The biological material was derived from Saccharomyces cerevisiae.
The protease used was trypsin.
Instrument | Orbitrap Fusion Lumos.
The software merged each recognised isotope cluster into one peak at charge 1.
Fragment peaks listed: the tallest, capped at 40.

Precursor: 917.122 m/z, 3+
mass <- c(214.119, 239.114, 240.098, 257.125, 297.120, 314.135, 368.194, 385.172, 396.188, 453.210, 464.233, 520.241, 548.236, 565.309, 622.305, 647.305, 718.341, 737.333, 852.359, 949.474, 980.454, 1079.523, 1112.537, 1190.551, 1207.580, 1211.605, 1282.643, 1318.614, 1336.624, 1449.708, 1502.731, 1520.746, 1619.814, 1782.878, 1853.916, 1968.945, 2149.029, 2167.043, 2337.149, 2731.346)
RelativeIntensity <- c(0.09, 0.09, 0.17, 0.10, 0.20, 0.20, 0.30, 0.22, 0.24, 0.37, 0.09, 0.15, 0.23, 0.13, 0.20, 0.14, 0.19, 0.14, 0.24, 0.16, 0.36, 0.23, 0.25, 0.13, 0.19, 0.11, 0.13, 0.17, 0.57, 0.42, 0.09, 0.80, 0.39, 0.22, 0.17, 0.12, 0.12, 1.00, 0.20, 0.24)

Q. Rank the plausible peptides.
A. QQGVGLPTDAYVAIEQVKDDGTSTEK
Estimated confidence: 99%

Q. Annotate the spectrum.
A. 464.233 is y4 | 622.305 is y6 | 737.333 is y7 | 852.359 is y8 | 980.454 is y9 | 1079.523 is y10 | 1207.580 is y11 | 1336.624 is y12 | 1449.708 is y13 | 1520.746 is y14 | 1619.814 is y15 | 1782.878 is y16 | 1853.916 is y17 | 1968.945 is y18 | 2167.043 is y20 | 2337.149 is y22 | 257.125 is b2 | 1190.551 is y11-NH3 | 1318.614 is y12-H2O | 1502.731 is y14-H2O | 2149.029 is y20-H2O | 239.114 is b2-H2O | 240.098 is b2-NH3 | 297.120 is b3-NH3 | 396.188 is b4-NH3 | 453.210 is b5-NH3 | 565.309 is b6-H2O | 949.474 is b10-H2O | 1112.537 is b11-H2O | 1211.605 is b12-H2O | 1282.643 is b13-H2O | 214.119 is int GVG | 314.135 is int PTD | 385.172 is int PTDA | 548.236 is int PTDAY | 647.305 is int PTDAYV

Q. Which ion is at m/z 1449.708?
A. Peak m/z 1449.708 -> y13: the last 13 residues (IEQVKDDGTSTEK), charge 1+.

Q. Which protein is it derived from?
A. 26S proteasome regulatory subunit RPN8 (RPN8, Q08723), residues 127 to 152.